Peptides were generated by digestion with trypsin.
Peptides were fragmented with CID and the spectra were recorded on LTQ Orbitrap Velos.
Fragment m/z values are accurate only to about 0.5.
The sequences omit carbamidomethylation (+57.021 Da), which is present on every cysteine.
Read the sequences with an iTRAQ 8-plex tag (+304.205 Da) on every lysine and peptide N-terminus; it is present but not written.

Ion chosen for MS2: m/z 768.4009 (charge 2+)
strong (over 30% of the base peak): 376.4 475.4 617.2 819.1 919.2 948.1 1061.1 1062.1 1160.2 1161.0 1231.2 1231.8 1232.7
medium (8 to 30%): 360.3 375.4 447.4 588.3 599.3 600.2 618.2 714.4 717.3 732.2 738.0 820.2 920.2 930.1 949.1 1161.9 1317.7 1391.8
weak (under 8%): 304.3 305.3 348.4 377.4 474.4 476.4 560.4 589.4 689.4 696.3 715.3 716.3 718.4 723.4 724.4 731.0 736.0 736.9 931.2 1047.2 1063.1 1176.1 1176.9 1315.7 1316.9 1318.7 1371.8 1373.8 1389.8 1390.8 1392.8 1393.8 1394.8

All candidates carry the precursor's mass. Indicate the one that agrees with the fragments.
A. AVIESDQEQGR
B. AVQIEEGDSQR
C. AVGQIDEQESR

AVIESDQEQGR, labeled A.

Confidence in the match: 0.99
Assigned peaks: [(360.3, "y3"), (376.4, "b1"), (377.4, "b1 13C"), (447.4, "a2"), (475.4, "b2"), (476.4, "b2 13C"), (560.4, "a3"), (588.3, "b3"), (589.4, "b3 13C"), (599.3, "y5-H2O"), (600.2, "y5-NH3"), (617.2, "y5"), (618.2, "y5 13C"), (689.4, "a4"), (717.3, "b4"), (718.4, "b4 13C"), (732.2, "y6"), (819.1, "y7"), (820.2, "y7 13C"), (919.2, "b6"), (920.2, "b6 13C"), (930.1, "y8-H2O"), (948.1, "y8"), (949.1, "y8 13C"), (1061.1, "y9"), (1062.1, "y9 13C"), (1160.2, "y10")]